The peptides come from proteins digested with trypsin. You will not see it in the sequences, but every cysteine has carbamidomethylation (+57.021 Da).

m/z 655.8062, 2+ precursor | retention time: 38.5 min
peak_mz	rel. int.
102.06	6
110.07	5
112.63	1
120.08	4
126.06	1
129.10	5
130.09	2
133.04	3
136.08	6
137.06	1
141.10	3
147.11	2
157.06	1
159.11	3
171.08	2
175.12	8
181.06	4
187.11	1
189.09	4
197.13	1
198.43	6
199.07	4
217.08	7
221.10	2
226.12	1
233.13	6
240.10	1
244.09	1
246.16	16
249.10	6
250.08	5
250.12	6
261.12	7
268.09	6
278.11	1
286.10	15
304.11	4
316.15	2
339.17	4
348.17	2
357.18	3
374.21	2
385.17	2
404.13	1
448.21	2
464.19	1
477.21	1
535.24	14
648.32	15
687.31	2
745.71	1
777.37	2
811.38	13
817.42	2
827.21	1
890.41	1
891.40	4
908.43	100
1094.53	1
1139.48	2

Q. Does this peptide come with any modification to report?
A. None.

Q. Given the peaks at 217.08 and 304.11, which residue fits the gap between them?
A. Between the peaks lies a gap of 87.03, matching serine (S), for which the residue mass is 87.03.

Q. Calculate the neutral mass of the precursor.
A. 1309.598 Da, the result of (m/z minus 1.00728) times 2.

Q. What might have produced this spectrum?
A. ESSVPYIACER
Chance of being right: 0.99
Other possibilities: none

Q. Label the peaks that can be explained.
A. {"y1": 175.12, "y3": 464.19, "y5": 648.32, "y6": 811.38, "y7": 908.43, "y9": 1094.53, "b2": 217.08, "b3": 304.11, "y5-17(2+)": 316.15, "y7-18": 890.41, "y7-17": 891.40, "b2-18": 199.07, "b3-18": 286.10, "b4-18": 385.17, "a1": 102.06, "a2": 189.09, "internal SV-28": 159.11, "internal SV": 187.11, "internal VP": 197.13, "internal PY-28": 233.13, "internal PY": 261.12, "internal PYI": 374.21, "imm C(cam)": 133.04, "imm Y": 136.08}

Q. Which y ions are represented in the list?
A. y1, y3, y5, y6, y7 and y9.